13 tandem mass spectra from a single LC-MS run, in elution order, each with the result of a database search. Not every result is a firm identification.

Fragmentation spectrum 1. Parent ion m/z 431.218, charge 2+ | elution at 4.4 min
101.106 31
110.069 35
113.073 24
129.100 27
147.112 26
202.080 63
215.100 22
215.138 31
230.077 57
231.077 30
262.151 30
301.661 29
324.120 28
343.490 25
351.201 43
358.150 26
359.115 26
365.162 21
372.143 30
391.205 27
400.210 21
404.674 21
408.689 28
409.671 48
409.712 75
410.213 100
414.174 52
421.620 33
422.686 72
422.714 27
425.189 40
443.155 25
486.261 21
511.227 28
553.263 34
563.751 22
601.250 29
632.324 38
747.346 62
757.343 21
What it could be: unknown

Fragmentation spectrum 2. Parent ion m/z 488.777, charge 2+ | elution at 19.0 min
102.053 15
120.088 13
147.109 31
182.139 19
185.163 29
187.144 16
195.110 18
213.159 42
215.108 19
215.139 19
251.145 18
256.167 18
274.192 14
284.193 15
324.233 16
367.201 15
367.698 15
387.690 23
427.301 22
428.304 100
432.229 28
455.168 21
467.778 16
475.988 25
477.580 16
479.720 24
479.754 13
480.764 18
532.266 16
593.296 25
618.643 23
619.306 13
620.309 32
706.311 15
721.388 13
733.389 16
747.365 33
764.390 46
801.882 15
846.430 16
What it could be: unknown

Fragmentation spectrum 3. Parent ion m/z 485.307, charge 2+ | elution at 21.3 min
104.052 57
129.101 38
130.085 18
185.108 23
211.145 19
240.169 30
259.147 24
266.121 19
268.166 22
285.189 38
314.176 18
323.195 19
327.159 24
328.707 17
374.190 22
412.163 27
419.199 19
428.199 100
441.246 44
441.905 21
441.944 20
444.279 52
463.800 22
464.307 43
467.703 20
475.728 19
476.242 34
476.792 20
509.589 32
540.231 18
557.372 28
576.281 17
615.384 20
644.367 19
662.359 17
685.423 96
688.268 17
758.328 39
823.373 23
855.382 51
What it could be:
1. IK[Carbamyl]AAVPSIK (toss-up, 40%)
Annotation: 129.10 is y1-H2O | 130.09 is y1-NH3 | 268.17 is b2-NH3 | 285.19 is b2 | 444.28 is y4 | 476.79 is parent-NH3^2 | 685.42 is y7

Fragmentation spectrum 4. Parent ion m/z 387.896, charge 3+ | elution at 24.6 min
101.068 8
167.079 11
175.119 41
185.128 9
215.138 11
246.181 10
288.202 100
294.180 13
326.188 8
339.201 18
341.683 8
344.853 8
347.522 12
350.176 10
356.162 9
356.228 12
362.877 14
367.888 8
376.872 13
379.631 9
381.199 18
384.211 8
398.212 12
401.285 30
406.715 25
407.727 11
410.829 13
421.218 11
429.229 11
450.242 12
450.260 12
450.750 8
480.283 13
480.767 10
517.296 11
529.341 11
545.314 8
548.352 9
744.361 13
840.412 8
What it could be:
1. LAK[Carbamyl]YNQLLR (likely, 65%)
2. [Carbamyl]-LAKYNQLLR (long shot, 25%)
Taxon: Homo sapiens
Annotation for the leading candidate: 175.12 is y1 | 185.13 is b2 | 288.20 is y2 | 339.20 is b3-NH3 | 356.23 is b3 | 381.20 is b6^2 | 401.29 is y3 | 429.23 is b7-NH3^2 | 480.77 is y7-NH3^2 | 529.34 is y4 | 744.36 is b6-NH3

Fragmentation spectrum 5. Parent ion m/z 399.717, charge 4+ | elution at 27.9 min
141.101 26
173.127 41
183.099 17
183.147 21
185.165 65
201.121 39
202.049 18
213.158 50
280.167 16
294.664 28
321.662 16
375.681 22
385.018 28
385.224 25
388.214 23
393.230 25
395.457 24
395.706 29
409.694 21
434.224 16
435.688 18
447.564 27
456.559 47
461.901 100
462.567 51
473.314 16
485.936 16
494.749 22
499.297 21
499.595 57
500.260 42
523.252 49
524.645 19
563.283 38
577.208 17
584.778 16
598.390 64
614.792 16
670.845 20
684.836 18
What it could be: unknown

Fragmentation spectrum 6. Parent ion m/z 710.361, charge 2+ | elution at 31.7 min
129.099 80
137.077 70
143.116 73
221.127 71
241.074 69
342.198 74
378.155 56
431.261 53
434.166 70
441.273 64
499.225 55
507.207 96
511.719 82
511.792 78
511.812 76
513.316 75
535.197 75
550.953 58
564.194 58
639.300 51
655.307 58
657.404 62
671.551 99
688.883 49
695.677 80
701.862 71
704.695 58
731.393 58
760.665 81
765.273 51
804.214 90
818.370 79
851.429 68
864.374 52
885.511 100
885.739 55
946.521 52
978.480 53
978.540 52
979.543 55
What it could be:
1. GN[Ammonia-loss]WGHLDQVAALR (long shot, 35%)
Annotation: 507.21 is a5 | 511.79 is y9^2 | 535.20 is b5 | 657.40 is y6 | 885.51 is y8

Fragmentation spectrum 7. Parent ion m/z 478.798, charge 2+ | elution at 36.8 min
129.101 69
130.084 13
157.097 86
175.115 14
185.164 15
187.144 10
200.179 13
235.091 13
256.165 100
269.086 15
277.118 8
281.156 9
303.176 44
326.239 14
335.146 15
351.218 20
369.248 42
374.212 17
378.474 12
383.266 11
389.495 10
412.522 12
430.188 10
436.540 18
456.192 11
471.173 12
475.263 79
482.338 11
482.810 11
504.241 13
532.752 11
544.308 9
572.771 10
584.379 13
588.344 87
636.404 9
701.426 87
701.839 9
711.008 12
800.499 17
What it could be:
1. [Carbamyl]-LVIITAGAR (very likely, 90%)
Formula: C42H77N13O12; Matched intensity: 67%; Bond coverage: 6 of 8; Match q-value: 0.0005; Order taken from the database: G7-R9
Annotation: 129.10 is a1 | 157.10 is b1 | 256.17 is b2 | 303.18 is y3 | 351.22 is y7^2 | 369.25 is b3 | 374.21 is y4 | 475.26 is y5 | 482.34 is b4 | 588.34 is y6 | 636.40 is b6-H2O | 701.43 is y7 | 800.50 is y8

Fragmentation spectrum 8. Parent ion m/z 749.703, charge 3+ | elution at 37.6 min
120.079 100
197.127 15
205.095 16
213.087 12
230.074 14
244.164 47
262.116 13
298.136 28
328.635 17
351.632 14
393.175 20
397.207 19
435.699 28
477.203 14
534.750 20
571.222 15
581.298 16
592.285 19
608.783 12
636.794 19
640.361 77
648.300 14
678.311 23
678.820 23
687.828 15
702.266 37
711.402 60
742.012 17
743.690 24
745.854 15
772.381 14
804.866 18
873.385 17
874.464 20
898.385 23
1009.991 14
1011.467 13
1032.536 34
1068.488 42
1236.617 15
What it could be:
1. NDGHFMPVLGFGTYAPAEVPK (near certain, 99%)
Formula: C104H151N25O29S; Matched intensity: 74%; Bond coverage: 12 of 20; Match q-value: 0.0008; Order taken from the database: N1-D2, G3-F5, P7-V8, P16-V19, P20-K21
Annotation: 120.08 is F immonium | 197.13 is internal-PV | 205.10 is internal-GF | 230.07 is b2 | 244.16 is y2 | 262.12 is internal-GFG | 298.14 is internal-PAE | 351.63 is b6^2 | 393.18 is internal-GTYA | 397.21 is internal-PAEV | 534.75 is b10^2 | 571.22 is b5 | 581.30 is y11-H2O^2 | 636.79 is b12^2 | 640.36 is y6 | 678.31 is b13-H2O^2 | 702.27 is b6 | 711.40 is y7 | 743.69 is parent-H2O^3 | 874.46 is y8 | 898.39 is b8 | 1011.47 is b9 | 1032.54 is y10 | 1068.49 is b10 | 1236.62 is y12

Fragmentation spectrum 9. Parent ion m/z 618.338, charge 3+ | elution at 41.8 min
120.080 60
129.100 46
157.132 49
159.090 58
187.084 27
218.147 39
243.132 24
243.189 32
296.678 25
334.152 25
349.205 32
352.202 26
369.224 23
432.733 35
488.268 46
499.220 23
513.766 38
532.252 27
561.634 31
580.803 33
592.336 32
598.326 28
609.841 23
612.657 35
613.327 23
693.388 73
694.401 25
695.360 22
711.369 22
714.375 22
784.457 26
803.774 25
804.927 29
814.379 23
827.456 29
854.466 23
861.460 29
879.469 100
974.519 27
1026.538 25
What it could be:
1. [Carbamyl]-LKDKEVAFWTNLFAK (long shot, 15%)
2. LKDK[Carbamyl]EVAFWTNLFAK (long shot, 10%)
3. LK[Carbamyl]DKEVAFWTNLFAK (long shot, 10%)
Annotation for the leading candidate: 120.08 is F immonium | 129.10 is a1 | 159.09 is W immonium | 218.15 is y2 | 296.68 is y5^2 | 334.15 is internal-FW | 513.77 is y8^2 | 580.80 is b9^2 | 592.34 is y5 | 612.66 is parent-NH3^3 | 693.39 is y6 | 827.46 is b7 | 861.46 is y7-H2O | 879.47 is y7 | 974.52 is b8 | 1026.54 is y8

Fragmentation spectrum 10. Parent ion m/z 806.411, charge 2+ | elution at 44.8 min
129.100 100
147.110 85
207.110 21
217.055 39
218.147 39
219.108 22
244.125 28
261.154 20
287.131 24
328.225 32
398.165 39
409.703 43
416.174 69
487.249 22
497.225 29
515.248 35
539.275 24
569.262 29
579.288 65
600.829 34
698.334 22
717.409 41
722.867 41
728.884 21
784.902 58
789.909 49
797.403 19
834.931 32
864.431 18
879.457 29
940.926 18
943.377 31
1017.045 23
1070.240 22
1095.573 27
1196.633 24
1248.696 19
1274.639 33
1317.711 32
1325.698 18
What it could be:
1. [Carbamyl]-DKEVAFWTNLFAK (toss-up, 45%)
2. DK[Carbamyl]EVAFWTNLFAK (long shot, 25%)
Annotation for the leading candidate: 129.10 is y1-H2O | 147.11 is y1 | 218.15 is y2 | 287.13 is b2 | 398.17 is b3-H2O | 416.17 is b3 | 487.25 is a4 | 497.23 is b4-H2O | 515.25 is b4 | 569.26 is b5-NH3 | 797.40 is parent-H2O^2 | 879.46 is y7 | 1196.63 is y10 | 1325.70 is y11

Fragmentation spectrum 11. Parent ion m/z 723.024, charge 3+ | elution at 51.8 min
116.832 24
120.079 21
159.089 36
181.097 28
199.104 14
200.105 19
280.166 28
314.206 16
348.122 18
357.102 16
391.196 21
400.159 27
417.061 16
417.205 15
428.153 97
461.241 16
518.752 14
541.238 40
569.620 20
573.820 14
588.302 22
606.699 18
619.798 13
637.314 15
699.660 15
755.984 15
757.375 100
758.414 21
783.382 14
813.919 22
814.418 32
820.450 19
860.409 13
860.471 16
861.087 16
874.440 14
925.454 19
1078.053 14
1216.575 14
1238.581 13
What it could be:
1. SN[Ammonia-loss]GWILPTVYQGMYNAITR (long shot, 35%)
Annotation: 159.09 is W immonium | 391.20 is internal-VYQ | 400.16 is a4 | 428.15 is b4 | 461.24 is internal-PTVY | 518.75 is y9-NH3^2 | 541.24 is b5 | 757.38 is y13^2 | 813.92 is y14^2 | 814.42 is y14^2 M+1 | 925.45 is y8 | 1216.58 is y10

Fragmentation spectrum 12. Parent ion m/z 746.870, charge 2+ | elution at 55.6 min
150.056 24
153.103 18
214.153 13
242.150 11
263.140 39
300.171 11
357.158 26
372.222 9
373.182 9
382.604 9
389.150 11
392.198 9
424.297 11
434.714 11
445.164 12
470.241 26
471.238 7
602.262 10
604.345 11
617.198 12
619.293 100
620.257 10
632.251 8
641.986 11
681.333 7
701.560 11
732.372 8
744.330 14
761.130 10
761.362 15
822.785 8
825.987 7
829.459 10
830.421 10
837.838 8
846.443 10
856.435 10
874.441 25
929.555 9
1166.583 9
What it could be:
1. QEFGWLIPMQLM (very likely, 85%)
Formula: C70H105N15O17S2; Matched intensity: 60%; Bond coverage: 4 of 11; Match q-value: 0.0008; Taxon: Homo sapiens; Order taken from the database: Q1-L6, P8-Q10
Annotation: 150.06 is y1 | 214.15 is internal-QL-CO | 242.15 is internal-QL | 263.14 is y2 | 300.17 is internal-WL | 357.16 is internal-PMQ | 445.16 is b4-NH3 | 470.24 is internal-IPMQ | 602.26 is y5-NH3 | 619.29 is y5 | 732.37 is y6 | 744.33 is b6-NH3 | 761.36 is b6 | 846.44 is a7 | 856.44 is b7-H2O | 874.44 is b7

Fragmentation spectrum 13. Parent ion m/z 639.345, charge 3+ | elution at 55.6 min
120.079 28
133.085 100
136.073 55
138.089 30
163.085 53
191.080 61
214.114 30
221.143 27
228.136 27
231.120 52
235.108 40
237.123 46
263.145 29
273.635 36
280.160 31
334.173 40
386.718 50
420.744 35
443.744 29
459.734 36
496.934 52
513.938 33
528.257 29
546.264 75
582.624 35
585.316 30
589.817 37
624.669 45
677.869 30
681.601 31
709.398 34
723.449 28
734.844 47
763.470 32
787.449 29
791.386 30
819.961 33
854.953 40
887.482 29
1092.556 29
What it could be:
1. [Carbamyl]-FSPLTTNLINLLAENGR (long shot, 30%)
Annotation: 120.08 is F immonium | 163.09 is a1 | 191.08 is b1 | 273.64 is y5^2 | 386.72 is y7^2 | 443.74 is y8^2 | 528.26 is y5-H2O | 546.26 is y5 | 819.96 is y15^2

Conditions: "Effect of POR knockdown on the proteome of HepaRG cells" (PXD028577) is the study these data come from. The sample was prepared from Homo sapiens. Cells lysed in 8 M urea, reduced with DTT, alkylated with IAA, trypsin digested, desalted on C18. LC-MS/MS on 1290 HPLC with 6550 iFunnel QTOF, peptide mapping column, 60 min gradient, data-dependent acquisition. Recorded for this sample: strain: HepaRG; material: differentiated HepaRG cells. Proteins were digested with trypsin. The experiment used 6550 iFunnel Q-TOF LC/MS as its mass spectrometer.